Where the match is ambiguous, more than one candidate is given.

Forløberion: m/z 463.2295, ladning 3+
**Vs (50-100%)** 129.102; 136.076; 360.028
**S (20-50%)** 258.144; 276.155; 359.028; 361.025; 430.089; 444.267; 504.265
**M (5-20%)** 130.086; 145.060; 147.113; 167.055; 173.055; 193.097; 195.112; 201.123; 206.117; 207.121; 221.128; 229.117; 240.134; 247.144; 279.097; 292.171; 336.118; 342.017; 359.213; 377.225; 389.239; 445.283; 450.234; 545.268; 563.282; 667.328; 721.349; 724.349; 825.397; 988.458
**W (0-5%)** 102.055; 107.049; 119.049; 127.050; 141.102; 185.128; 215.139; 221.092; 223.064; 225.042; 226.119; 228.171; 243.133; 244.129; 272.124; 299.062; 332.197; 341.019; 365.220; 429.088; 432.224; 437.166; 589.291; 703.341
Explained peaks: y1 +K at 147.11; y2 +E at 276.16; y3 +I at 389.24; y4 +D at 504.27; y5 +Y at 667.33; y6 +G at 724.35; y7 +T at 825.40; y8 +Y at 988.46; b2 +DG at 173.06; b3 +V at 272.12; b5 +KY at 563.28; b7 +TG at 721.35; y1-H2O at 129.10; y1-NH3 at 130.09; y2-H2O at 258.14; b5-H2O at 545.27; b7-H2O at 703.34; a2 at 145.06; a3 at 244.13; internal-GY-CO at 193.10; internal-DI-CO at 201.12; internal-IE-CO at 215.14; internal-GY at 221.09; internal-VK at 228.17; internal-DI at 229.12; internal-IE at 243.13; internal-YD at 279.10; internal-GYD at 336.12; internal-TGYD at 437.17; internal-KYTG at 450.23; Imm-E at 102.06; Imm-Y at 136.08
Best candidate: DGVKYTGYDIEK
Confidence: 99%
Close rivals: none found
Monoisotopic mass: 1386.6667 Da; Mass error: -0.0 ppm; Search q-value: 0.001; Protein match: Uncharacterized protein (AFUB_097500, B0YE15); Measured neutral mass: 1386.667 Da; Order not shown by the fragments: D1-G2

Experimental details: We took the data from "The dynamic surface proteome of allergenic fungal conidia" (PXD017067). The study profiles surface-exposed and secreted proteins of allergenic fungal conidia by trypsin shaving, comparing the Aspergillus fumigatus surface proteome across growth temperatures and germination stages, and extends the comparison to Alternaria alternata, Penicillium rubens and Cladosporium herbarum. Digestion enzyme: trypsin. MS/MS acquired on Q Exactive.